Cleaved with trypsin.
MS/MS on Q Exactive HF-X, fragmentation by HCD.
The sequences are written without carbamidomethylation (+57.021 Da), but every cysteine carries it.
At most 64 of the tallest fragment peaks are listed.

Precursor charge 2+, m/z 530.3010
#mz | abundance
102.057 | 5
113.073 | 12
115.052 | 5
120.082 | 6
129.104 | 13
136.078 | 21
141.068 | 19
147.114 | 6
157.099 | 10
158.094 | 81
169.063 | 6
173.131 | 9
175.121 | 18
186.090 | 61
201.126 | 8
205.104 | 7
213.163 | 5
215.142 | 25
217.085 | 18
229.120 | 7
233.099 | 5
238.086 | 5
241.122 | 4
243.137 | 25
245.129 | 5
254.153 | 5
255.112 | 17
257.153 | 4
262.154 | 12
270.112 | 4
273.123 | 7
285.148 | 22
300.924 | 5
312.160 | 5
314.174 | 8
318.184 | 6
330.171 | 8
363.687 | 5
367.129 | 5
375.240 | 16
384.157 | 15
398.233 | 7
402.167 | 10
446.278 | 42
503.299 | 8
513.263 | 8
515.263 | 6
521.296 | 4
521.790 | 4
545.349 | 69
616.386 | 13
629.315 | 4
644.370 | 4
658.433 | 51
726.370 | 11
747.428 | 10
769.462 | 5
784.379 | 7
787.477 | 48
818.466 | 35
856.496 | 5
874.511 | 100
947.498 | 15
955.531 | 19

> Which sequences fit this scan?
NASEIVALSR, probability 99%

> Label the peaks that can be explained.
y1 = 175.121, y2 = 262.154, y3 = 375.240, y4 = 446.278, y5 = 545.349, y6 = 658.433, y7 = 787.477, y8 = 874.511, b2 = 186.090, b3 = 273.123, b4 = 402.167, y7-H2O = 769.462, y8-H2O = 856.496, b2-NH3 = 169.063, b3-H2O = 255.112, b4-H2O = 384.157, a2 = 158.094, a3 = 245.129, p-H2O++ = 521.296, p-NH3++ = 521.790, int LS-CO = 173.131, int LS = 201.126, int IV = 213.163, int SE = 217.085, int SEI-H2O = 312.160, int SEI = 330.171, imm(E) = 102.057
Probable second peptide in the scan: IEAMIQTVR (2+, m/z 530.80): b2 = 243.137, b3 = 314.174, y4 = 503.299, y5 = 616.386, y6 = 747.428, y7 = 818.466